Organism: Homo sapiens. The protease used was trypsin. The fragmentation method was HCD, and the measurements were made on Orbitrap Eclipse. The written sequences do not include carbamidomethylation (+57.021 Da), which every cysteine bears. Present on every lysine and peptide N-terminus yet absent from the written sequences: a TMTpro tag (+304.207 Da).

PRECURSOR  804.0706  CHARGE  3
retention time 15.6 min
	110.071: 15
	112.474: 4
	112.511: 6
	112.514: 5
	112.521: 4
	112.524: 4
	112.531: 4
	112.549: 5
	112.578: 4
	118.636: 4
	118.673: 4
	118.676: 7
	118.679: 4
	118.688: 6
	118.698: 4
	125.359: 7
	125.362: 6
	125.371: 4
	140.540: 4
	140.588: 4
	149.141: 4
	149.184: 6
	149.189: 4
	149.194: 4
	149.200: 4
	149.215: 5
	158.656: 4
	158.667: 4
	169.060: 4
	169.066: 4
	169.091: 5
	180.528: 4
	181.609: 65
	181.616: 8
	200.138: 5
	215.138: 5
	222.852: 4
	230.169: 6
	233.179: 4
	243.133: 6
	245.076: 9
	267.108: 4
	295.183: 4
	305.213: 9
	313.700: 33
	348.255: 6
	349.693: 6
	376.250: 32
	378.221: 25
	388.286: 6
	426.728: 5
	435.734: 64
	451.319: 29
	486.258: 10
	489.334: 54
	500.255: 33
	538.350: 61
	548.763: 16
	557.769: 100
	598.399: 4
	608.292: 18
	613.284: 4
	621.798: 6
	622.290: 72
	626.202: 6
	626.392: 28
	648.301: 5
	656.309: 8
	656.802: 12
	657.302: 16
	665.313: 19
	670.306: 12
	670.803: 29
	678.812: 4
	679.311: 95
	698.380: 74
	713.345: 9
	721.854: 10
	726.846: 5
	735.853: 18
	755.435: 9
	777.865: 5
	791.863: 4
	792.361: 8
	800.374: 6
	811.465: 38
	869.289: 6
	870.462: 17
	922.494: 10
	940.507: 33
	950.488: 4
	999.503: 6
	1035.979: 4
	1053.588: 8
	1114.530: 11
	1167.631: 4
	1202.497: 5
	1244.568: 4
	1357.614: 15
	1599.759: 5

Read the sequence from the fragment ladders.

With a charge of 3+, the precursor at m/z 804.0706 amounts to 2409.190 Da as a neutral molecule.

y-ion ladder, read starting at the C-terminus, from H2O plus a proton (19.018):
y1 451.319: +432.301 = K(+304.21)
y2 538.350: +87.031 = S
y3 698.380: +160.030 = C(+57.02)
y4 811.465: +113.085 = L/I
y5 940.507: +129.042 = E
y6 1053.588: +113.081 = L/I
y7 1167.631: +114.043 = N
Subtracting the last y ion from MH+: 1242.57 = a stretch of undetermined residues

b ladder, read from the N-terminal end, beginning with a proton (1.007):
b1 376.250: +375.243 = A with the terminal +304.21
b2 489.334: +113.084 = L/I
b3 626.392: +137.058 = H
b4 755.435: +129.043 = E
b5 870.462: +115.027 = D
b6 999.503: +129.041 = E
b7 1114.530: +115.027 = D
b9 1357.614: +243.084 = a gap, perhaps D + Q, or E + N, or G + W

The complement of y 1167.631 lies 129.04 from b 1114.530: E

The peptide AIHEDEDENIEICSK is the match, with a theoretical mass of 2409.198 Da. Telling L from I takes more than these masses.

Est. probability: 0.99
Assigned peaks:
Imm-H: 110.071
int IE-28: 215.138
int IE: 243.133
int ED: 245.076
int HE: 267.108
intact tag: 305.213
b3^2: 313.700
a1: 348.255
y3^2: 349.693
b1: 376.250
b4^2: 378.221
b5-18^2: 426.728
b5^2: 435.734
y1: 451.319
b2: 489.334
b6^2: 500.255
y2: 538.350
b7-18^2: 548.763
b7^2: 557.769
a3: 598.399
b8-18^2: 613.284
b8^2: 622.290
b3: 626.392
b9-18^2: 670.306
b9-17^2: 670.803
b9^2: 679.311
y3: 698.380
b10-18^2: 726.846
b10^2: 735.853
b4: 755.435
b11-17^2: 791.863
b11^2: 800.374
y4: 811.465
b5: 870.462
y5-18: 922.494
y5: 940.507
b6: 999.503
y6: 1053.588
b7: 1114.530
y7: 1167.631
b9: 1357.614